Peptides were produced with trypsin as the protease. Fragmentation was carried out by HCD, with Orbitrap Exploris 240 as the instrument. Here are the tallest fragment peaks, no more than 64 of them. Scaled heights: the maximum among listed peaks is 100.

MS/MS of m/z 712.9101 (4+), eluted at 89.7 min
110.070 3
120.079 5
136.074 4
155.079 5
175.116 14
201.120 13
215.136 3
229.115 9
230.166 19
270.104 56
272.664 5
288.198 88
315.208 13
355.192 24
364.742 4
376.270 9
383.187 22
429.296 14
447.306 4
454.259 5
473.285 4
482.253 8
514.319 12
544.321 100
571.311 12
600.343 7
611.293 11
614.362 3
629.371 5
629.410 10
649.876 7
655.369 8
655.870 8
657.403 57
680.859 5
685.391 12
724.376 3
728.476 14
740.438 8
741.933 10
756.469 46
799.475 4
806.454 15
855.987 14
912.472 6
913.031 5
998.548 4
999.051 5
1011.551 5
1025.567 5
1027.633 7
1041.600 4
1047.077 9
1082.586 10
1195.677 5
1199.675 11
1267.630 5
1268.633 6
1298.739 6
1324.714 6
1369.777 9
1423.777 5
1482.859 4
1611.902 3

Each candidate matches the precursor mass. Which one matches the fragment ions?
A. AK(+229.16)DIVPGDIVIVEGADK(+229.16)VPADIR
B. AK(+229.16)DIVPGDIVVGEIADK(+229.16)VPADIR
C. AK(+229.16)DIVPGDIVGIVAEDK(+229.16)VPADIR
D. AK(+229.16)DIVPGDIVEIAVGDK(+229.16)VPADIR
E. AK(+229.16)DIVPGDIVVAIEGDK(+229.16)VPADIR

Answer: D, AK(+229.16)DIVPGDIVEIAVGDK(+229.16)VPADIR. Match counts for b and y ions: 16 for A, 16 for B, 16 for C, 24 for D and 18 for E.

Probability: 99%
Matched peaks: 175.116 = y1; 288.198 = y2; 571.311 = y5; 1027.633 = y7; 514.319 = y7^2+; 1199.675 = y9; 600.343 = y9^2+; 1298.739 = y10; 649.876 = y10^2+; 1369.777 = y11; 685.391 = y11^2+; 1482.859 = y12; 741.933 = y12^2+; 1611.902 = y13; 806.454 = y13^2+; 855.987 = y14^2+; 998.548 = y17^2+; 1047.077 = y18^2+; 429.296 = b2; 544.321 = b3; 272.664 = b3^2+; 657.403 = b4; 756.469 = b5; 1025.567 = b8; 629.410 = a4; 728.476 = a5; 155.079 = PG internal; 201.120 = DI-CO internal; 229.115 = DI internal; 270.104 = PGD internal; 383.187 = PGDI internal; 473.285 = K(+229.16)D internal; 482.253 = PGDIV internal; 611.293 = PGDIVE internal; 629.371 = VGDK(+229.16) internal; 230.166 = whole tag; 999.051 = y17^2+ 13C